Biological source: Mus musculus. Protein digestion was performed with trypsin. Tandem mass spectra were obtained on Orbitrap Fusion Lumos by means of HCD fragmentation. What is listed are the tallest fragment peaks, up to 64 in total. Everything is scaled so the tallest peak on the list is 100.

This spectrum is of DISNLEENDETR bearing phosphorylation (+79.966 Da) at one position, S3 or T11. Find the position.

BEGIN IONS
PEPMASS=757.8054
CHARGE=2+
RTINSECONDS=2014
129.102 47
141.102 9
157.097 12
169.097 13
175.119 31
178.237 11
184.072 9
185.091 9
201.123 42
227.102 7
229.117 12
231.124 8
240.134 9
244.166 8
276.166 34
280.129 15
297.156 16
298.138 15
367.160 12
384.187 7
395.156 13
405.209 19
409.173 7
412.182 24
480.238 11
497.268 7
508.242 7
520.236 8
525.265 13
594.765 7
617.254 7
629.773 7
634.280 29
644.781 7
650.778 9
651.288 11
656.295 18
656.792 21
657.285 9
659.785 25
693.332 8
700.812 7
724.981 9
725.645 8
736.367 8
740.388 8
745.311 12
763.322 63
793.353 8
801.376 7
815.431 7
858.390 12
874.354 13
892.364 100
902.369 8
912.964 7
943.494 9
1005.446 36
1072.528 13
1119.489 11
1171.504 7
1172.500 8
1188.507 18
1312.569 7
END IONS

What is seen for y6 at 763.322, y7 at 892.364 and y8 at 1005.446 fits S3 and does not fit T11. Modification site S3, peptide DIS(+79.97)NLEENDETR.

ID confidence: 0.99
Peak assignments: 175.119 = y1; 201.123 = a2; 229.117 = b2; 276.166 = y2; 298.138 = b3-H3PO4; 405.209 = y3; 412.182 = b4-H3PO4; 520.236 = y4; 525.265 = b5-H3PO4; 594.765 = y10-H3PO4 2+; 617.254 = y5-NH3; 634.280 = y5; 745.311 = y6-H2O; 763.322 = y6; 874.354 = y7-H2O; 892.364 = y7; 1005.446 = y8; 1119.489 = y9; 1188.507 = y10-H3PO4